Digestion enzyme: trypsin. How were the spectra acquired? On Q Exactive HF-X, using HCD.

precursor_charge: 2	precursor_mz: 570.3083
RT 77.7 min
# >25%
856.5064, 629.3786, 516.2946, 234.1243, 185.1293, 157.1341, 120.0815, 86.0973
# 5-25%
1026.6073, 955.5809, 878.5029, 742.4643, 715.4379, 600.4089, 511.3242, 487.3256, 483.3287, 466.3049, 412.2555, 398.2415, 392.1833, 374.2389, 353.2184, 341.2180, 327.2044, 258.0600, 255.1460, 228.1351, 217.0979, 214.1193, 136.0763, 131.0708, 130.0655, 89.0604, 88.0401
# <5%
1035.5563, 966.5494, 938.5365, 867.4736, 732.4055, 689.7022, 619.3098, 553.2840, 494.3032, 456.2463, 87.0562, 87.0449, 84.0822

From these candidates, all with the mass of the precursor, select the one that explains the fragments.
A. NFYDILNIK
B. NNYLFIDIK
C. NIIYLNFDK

It is A, NFYDILNIK.

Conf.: 99%
Peak annotations:
a2 234.1243
imm(L/I) 86.0973
imm(F) 120.0815
y7 878.5029
imm(Y) 136.0763
imm(D) 88.0401
y6 715.4379
internal-ILN 341.2180
y3 374.2389
y4 487.3256
y5 600.4089
internal-YDI 392.1833
internal-DILN 456.2463
imm(K-NH3) 84.0822
a1 87.0562
Further peaks fit a co-eluting peptide: LAVNLIPFPR, charge 2, m/z 570.35; its peaks: b2 185.1293, b4 398.2415, b5 511.3242, y4 516.2946, y5 629.3786, y6 742.4643, y7 856.5064, y8 955.5809, y9 1026.6073